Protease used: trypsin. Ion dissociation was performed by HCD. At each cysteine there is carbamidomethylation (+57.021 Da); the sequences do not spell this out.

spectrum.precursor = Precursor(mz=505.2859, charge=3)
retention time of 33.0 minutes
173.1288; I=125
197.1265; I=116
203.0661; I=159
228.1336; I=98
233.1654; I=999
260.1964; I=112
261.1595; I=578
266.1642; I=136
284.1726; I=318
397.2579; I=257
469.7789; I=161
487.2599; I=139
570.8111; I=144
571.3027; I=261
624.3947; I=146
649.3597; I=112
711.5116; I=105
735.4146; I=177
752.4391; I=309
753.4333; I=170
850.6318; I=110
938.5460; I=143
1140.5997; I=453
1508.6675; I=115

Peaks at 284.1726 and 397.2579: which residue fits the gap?
The residue matching the gap of 113.0853 is leucine or isoleucine (L/I), residue mass 113.0841.

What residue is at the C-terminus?
Lysine [K].

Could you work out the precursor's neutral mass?
Neutral mass = 3 × (m/z − 1.00728) = 1512.836 Da.

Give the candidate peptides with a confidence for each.
IFISDSVQNILHK, near certain

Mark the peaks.
203.0661 is internal SD, 228.1336 is internal VQ, 233.1654 is a2, 261.1595 is b2, 266.1642 is y2-H2O, 284.1726 is y2, 397.2579 is y3, 469.7789 is y8^2+, 570.8111 is y10^2+, 624.3947 is y5, 735.4146 is y6-NH3, 752.4391 is y6, 938.5460 is y8, 1140.5997 is y10